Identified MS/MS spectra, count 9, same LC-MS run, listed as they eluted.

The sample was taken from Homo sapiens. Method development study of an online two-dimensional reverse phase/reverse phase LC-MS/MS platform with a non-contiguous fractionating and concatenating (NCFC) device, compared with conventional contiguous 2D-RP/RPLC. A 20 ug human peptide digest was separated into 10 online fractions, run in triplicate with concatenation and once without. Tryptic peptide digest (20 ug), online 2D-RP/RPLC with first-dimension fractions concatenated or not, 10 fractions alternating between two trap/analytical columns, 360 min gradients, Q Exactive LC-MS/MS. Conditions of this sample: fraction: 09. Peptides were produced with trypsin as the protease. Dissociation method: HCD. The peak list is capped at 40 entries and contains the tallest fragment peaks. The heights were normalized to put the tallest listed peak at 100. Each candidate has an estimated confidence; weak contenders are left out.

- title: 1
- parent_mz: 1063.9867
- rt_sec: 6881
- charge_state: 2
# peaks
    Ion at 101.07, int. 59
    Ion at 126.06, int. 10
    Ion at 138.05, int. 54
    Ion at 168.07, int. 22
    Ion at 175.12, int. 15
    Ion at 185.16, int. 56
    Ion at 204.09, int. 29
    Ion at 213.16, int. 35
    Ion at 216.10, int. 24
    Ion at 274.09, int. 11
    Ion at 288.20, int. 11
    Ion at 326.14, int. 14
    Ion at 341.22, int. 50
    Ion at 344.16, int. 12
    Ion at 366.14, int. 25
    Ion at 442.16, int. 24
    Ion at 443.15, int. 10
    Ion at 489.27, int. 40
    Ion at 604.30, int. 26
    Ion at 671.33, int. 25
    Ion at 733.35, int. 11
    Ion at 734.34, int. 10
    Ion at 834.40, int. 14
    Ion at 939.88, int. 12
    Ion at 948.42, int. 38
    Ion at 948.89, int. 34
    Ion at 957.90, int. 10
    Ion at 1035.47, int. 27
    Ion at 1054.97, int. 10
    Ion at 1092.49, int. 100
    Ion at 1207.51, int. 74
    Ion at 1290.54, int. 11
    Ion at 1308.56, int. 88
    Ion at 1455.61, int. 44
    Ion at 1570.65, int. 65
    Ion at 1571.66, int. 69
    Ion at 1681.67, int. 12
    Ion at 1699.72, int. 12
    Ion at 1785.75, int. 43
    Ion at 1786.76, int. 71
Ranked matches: {"IVQSQDFTDGSNTEDSNLR with an M+1 precursor": "90%"}
Modified residues: none
Backbone bonds with an ion: 14 of 18
From protein: Early estrogen-induced gene 1 protein (EEIG1, Q5T9C2)
Fragment annotation:
* 175.12 = y(1)
* 288.20 = y(2)
* 489.27 = y(4)
* 604.30 = y(5)
* 733.35 = y(6)
* 834.40 = y(7)
* 1035.47 = y(9)
* 1092.49 = y(10)
* 1207.51 = y(11)
* 1308.56 = y(12)
* 1455.61 = y(13)
* 1570.65 = y(14)
* 1785.75 = y(16)
* 213.16 = b(2)
* 341.22 = b(3)
* 671.33 = b(6)
* 1290.54 = y(12)-H2O
* 1681.67 = y(15)-NH3
* 948.89 = y(17)-NH3++
* 185.16 = a(2)
* 1054.97 = precursor-NH3++
* 216.10 = internal-QS
* 326.14 = internal-QSQ-H2O
* 344.16 = internal-QSQ
* 101.07 = immonium Q
* 1571.66 = y(14) M+1
* 1786.76 = y(16) M+1

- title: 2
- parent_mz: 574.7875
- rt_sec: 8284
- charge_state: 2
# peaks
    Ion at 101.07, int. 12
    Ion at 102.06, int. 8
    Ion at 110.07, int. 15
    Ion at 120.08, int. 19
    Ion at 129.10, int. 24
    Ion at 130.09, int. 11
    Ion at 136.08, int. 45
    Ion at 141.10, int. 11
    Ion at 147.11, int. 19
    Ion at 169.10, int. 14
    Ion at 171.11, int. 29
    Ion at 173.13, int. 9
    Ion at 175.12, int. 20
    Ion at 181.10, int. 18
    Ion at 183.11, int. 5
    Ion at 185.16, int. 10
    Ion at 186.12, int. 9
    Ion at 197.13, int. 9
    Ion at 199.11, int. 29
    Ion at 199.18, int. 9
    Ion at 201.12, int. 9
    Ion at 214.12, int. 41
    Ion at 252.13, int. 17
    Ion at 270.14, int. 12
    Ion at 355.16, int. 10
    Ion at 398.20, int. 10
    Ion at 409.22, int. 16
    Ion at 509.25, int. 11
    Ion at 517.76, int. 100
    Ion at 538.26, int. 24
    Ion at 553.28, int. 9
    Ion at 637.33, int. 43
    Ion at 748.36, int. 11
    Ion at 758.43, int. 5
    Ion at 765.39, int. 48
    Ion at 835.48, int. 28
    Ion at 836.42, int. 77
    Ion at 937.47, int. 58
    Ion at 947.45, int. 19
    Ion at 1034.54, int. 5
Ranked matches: {"[+43.0058]-APTAQVESFR": "99%"}
Modified residues: carbamylation on the N-terminus
Backbone bonds with an ion: 8 of 9
From protein: Tenascin (TNC, P24821)
Fragment annotation:
* 175.12 = y(1)
* 409.22 = y(3)
* 538.26 = y(4)
* 637.33 = y(5)
* 765.39 = y(6)
* 836.42 = y(7)
* 937.47 = y(8)
* 517.76 = y(9)++
* 748.36 = y(6)-NH3
* 509.25 = y(9)-NH3++
* 171.11 = internal-PT-CO
* 181.10 = internal-PT-H2O
* 199.11 = internal-PT
* 252.13 = internal-PTA-H2O
* 270.14 = internal-PTA
* 398.20 = internal-PTAQ
* 101.07 = immonium Q
* 102.06 = immonium E
* 120.08 = immonium F

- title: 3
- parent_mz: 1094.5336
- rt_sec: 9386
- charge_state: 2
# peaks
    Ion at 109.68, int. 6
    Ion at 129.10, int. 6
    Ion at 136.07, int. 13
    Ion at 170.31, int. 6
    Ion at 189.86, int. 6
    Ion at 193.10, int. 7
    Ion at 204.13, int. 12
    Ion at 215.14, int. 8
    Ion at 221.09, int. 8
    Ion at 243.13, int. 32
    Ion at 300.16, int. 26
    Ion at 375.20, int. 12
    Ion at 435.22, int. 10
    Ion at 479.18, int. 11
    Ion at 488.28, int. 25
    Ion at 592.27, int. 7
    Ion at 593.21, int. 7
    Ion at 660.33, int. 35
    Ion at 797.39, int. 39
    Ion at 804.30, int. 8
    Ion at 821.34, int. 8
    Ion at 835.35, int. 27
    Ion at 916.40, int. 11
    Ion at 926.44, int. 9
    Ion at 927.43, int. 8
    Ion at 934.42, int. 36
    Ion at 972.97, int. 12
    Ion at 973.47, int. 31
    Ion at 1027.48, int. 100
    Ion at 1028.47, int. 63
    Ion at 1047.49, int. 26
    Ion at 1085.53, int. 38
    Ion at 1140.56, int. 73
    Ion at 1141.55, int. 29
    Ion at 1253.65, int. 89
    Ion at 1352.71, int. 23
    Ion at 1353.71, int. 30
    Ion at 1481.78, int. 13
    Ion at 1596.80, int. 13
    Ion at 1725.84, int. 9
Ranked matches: {"IEGYEDQVLITEHGDLGNGK with an M+1 precursor": "90%"}
Modified residues: none
Backbone bonds with an ion: 13 of 19
From protein: F-actin-capping protein subunit alpha-2 (CAPZA2, P47755)
Fragment annotation:
* 204.13 = y(2)
* 375.20 = y(4)
* 488.28 = y(5)
* 660.33 = y(7)
* 797.39 = y(8)
* 926.44 = y(9)
* 1027.48 = y(10)
* 1140.56 = y(11)
* 1253.65 = y(12)
* 1352.71 = y(13)
* 972.97 = y(18)++
* 243.13 = b(2)
* 300.16 = b(3)
* 592.27 = b(5)
* 835.35 = b(7)
* 934.42 = b(8)
* 1047.49 = b(9)
* 129.10 = y(1)-H2O
* 1028.47 = y(19)-H2O++
* 916.40 = b(8)-H2O
* 215.14 = a(2)
* 1085.53 = precursor-NH3++
* 193.10 = internal-GY-CO
* 221.09 = internal-GY
* 479.18 = internal-EGYE
* 136.07 = immonium Y
* 973.47 = y(18)++ M+1
* 1353.71 = y(13) M+1

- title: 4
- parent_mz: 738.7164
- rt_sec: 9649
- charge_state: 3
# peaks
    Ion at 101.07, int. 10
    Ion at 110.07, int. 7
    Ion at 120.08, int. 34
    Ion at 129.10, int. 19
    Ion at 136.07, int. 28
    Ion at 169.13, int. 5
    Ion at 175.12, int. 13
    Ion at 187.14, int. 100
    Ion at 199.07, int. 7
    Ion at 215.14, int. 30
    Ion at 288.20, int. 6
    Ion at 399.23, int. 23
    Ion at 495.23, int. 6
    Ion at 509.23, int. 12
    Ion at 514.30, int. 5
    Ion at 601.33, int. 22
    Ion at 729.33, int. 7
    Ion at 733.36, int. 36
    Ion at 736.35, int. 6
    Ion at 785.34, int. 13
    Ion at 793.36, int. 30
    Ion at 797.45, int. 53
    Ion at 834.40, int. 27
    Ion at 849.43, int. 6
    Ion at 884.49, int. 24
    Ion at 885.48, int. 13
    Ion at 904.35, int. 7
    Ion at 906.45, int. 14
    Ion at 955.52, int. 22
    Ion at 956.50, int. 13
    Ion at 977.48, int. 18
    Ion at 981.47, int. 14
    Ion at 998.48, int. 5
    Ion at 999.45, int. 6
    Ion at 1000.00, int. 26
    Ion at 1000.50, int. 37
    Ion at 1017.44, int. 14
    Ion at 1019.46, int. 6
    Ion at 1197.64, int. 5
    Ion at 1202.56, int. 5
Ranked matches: {"TLSDVEDQKELASPVSPELR with an M+1 precursor": "90%"}
Modified residues: none
Backbone bonds with an ion: 11 of 19
From protein: E3 ubiquitin-protein ligase UBR4 (UBR4, Q5T4S7)
Fragment annotation:
* 175.12 = y(1)
* 288.20 = y(2)
* 514.30 = y(4)
* 601.33 = y(5)
* 797.45 = y(7)
* 399.23 = y(7)++
* 884.49 = y(8)
* 955.52 = y(9)
* 1197.64 = y(11)
* 849.43 = y(15)++
* 956.50 = y(17)++
* 1000.00 = y(18)++
* 215.14 = b(2)
* 998.48 = b(9)-H2O
* 999.45 = b(9)-NH3
* 187.14 = a(2)
* 101.07 = immonium Q
* 1000.50 = y(18)++ M+1

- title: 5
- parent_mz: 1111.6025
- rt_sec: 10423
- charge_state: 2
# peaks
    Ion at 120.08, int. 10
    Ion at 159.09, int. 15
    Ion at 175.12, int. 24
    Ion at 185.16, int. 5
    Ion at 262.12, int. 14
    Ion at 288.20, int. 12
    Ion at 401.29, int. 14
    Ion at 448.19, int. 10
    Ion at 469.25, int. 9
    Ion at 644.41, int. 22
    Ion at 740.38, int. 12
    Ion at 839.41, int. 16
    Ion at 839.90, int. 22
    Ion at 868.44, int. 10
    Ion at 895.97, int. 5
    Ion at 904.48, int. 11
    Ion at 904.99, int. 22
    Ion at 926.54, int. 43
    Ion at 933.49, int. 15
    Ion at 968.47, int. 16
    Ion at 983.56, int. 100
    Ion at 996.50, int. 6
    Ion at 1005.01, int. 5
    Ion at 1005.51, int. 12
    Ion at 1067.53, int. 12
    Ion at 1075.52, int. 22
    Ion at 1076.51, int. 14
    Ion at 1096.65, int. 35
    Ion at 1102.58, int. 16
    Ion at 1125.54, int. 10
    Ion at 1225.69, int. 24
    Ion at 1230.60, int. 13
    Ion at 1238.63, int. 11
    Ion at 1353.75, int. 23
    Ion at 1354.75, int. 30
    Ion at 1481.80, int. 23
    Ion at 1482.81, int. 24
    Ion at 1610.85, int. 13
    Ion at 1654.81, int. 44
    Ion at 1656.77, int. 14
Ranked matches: {"VLSGGPTQQQELGPGQGSVLLR with an M+1 precursor": "90%"}
Modified residues: none
Backbone bonds with an ion: 12 of 21
From protein: Collagen alpha-1(VII) chain (COL7A1, Q02388)
Fragment annotation:
* 175.12 = y(1)
* 288.20 = y(2)
* 401.29 = y(3)
* 644.41 = y(6)
* 926.54 = y(9)
* 983.56 = y(10)
* 1096.65 = y(11)
* 1225.69 = y(12)
* 1353.75 = y(13)
* 1481.80 = y(14)
* 904.48 = y(17)++
* 1005.01 = y(20)++
* 740.38 = b(8)
* 868.44 = b(9)
* 996.50 = b(10)
* 1125.54 = b(11)
* 1238.63 = b(12)
* 895.97 = y(17)-NH3++
* 185.16 = a(2)
* 1102.58 = precursor-NH3++
* 904.99 = y(17)++ M+1
* 1005.51 = y(20)++ M+1
* 1354.75 = y(13) M+1
* 1482.81 = y(14) M+1

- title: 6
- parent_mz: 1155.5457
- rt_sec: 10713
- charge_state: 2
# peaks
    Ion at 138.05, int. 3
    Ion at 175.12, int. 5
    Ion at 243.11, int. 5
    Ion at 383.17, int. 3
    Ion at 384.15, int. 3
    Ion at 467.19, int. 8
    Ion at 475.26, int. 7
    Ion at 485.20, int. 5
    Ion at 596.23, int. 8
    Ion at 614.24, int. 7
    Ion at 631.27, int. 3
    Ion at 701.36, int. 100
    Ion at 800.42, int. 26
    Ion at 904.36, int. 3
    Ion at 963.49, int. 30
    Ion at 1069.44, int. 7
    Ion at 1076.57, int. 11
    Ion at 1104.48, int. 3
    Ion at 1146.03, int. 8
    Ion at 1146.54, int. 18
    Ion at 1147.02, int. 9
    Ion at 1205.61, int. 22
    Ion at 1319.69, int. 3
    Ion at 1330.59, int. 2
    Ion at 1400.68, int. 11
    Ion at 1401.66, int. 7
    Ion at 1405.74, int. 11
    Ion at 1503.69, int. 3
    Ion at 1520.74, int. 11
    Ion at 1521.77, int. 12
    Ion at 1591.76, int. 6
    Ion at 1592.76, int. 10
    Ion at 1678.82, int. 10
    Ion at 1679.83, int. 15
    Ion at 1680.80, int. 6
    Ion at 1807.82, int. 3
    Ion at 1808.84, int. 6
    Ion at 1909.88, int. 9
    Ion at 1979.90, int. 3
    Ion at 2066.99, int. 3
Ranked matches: {"QNSATESADSIEIYVPEAQTR with an M+1 precursor": "90%"}
Modified residues: none
Backbone bonds with an ion: 11 of 20
From protein: Disks large-associated protein 4 (DLGAP4, Q9Y2H0)
Fragment annotation:
* 175.12 = y(1)
* 475.26 = y(4)
* 701.36 = y(6)
* 800.42 = y(7)
* 963.49 = y(8)
* 1076.57 = y(9)
* 1205.61 = y(10)
* 1405.74 = y(12)
* 1520.74 = y(13)
* 1678.82 = y(15)
* 2066.99 = y(19)
* 243.11 = b(2)
* 631.27 = b(6)
* 904.36 = b(9)
* 1104.48 = b(11)
* 383.17 = b(4)-H2O
* 384.15 = b(4)-NH3
* 485.20 = b(5)-NH3
* 614.24 = b(6)-NH3
* 1146.03 = precursor-H2O++
* 1146.54 = precursor-NH3++
* 1679.83 = y(15) M+1

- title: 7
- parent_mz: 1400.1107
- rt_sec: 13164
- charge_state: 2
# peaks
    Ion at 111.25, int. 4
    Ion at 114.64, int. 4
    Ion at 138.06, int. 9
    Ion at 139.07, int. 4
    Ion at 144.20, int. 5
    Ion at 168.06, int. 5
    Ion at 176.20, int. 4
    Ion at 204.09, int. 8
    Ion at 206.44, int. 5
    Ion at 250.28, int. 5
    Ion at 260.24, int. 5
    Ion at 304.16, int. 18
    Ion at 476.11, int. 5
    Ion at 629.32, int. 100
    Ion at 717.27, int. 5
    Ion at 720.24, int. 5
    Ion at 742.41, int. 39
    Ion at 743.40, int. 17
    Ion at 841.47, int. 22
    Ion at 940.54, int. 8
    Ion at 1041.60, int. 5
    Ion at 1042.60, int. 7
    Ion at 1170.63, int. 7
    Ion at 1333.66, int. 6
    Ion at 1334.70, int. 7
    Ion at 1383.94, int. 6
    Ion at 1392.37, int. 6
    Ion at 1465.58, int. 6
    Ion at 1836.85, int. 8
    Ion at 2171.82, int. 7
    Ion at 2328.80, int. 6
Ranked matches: {"DPNYDDDQENC[+57.0215]VYETVVLPLDER with an M+1 precursor": "90%"}
Modified residues: carbamidomethylation on C11
Backbone bonds with an ion: 8 of 22
From protein: Programmed cell death protein 4 (PDCD4, Q53EL6)
Fragment annotation:
* 304.16 = y(2)
* 629.32 = y(5)
* 742.41 = y(6)
* 841.47 = y(7)
* 940.54 = y(8)
* 1041.60 = y(9)
* 1170.63 = y(10)
* 720.24 = b(6)
* 1042.60 = y(9) M+1

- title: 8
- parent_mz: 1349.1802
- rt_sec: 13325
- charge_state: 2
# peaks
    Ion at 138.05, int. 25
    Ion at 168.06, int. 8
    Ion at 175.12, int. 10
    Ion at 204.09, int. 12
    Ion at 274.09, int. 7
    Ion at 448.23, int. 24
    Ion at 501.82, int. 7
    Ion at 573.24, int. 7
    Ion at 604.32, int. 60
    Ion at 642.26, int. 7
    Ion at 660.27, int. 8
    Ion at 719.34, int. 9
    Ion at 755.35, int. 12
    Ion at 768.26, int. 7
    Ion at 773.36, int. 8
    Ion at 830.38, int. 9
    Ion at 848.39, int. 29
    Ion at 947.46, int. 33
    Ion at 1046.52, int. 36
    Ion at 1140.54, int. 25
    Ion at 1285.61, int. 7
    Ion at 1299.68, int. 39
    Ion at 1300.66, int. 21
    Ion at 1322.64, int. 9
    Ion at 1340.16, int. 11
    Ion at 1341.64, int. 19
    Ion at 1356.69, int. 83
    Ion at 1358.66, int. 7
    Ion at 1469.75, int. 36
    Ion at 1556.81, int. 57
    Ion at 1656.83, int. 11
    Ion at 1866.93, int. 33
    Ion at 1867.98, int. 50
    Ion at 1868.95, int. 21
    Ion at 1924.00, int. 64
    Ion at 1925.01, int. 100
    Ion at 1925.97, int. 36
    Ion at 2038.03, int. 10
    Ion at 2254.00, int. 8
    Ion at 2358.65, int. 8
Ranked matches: {"IGQNC[+57.0215]SIGPNVSLGPGVVVEDGVC[+57.0215]IR with an M+1 precursor": "90%"}
Modified residues: carbamidomethylation on C5 and carbamidomethylation on C24
Backbone bonds with an ion: 15 of 25
From protein: Mannose-1-phosphate guanylyltransferase catalytic subunit beta (GMPPB, Q9Y5P6)
Fragment annotation:
* 175.12 = y(1)
* 448.23 = y(3)
* 604.32 = y(5)
* 719.34 = y(6)
* 848.39 = y(7)
* 947.46 = y(8)
* 1046.52 = y(9)
* 1299.68 = y(12)
* 1356.69 = y(13)
* 1469.75 = y(14)
* 1556.81 = y(15)
* 1924.00 = y(19)
* 573.24 = b(5)
* 660.27 = b(6)
* 773.36 = b(7)
* 830.38 = b(8)
* 1140.54 = b(11)
* 642.26 = b(6)-H2O
* 755.35 = b(7)-H2O
* 1322.64 = b(13)-H2O
* 1340.16 = precursor-NH3++
* 1925.01 = y(19) M+1

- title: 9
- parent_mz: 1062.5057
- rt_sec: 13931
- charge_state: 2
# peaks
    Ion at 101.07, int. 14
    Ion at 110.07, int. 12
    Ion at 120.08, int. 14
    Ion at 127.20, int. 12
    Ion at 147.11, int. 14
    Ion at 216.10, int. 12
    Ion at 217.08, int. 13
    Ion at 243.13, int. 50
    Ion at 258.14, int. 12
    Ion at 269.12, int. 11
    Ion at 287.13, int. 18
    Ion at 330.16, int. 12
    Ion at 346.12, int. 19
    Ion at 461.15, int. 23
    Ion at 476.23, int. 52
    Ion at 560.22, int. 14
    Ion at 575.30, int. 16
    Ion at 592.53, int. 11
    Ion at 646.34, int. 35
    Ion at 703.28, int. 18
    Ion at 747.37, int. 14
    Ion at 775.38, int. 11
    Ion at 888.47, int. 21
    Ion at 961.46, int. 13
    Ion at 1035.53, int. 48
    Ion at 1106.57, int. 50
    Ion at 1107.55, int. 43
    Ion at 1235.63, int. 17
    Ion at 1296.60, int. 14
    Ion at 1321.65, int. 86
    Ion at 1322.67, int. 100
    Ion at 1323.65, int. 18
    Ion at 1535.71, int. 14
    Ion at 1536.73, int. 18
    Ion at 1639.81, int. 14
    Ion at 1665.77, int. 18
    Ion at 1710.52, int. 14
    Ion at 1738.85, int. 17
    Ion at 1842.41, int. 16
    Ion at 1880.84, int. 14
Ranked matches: {"LESEEDVSQAFLEAVAEEK with an M+1 precursor": "90%"}
Modified residues: none
Backbone bonds with an ion: 12 of 18
From protein: Myosin light chain kinase, smooth muscle (MYLK, Q15746)
Fragment annotation:
* 147.11 = y(1)
* 476.23 = y(4)
* 575.30 = y(5)
* 646.34 = y(6)
* 775.38 = y(7)
* 888.47 = y(8)
* 1035.53 = y(9)
* 1106.57 = y(10)
* 1321.65 = y(12)
* 1880.84 = y(17)
* 243.13 = b(2)
* 330.16 = b(3)
* 703.28 = b(6)
* 258.14 = y(2)-H2O
* 216.10 = internal-SQ
* 217.08 = internal-ES
* 269.12 = internal-SQA-H2O
* 287.13 = internal-SQA
* 346.12 = internal-ESE
* 461.15 = internal-SEED
* 101.07 = immonium Q
* 120.08 = immonium F
* 1322.67 = y(12) M+1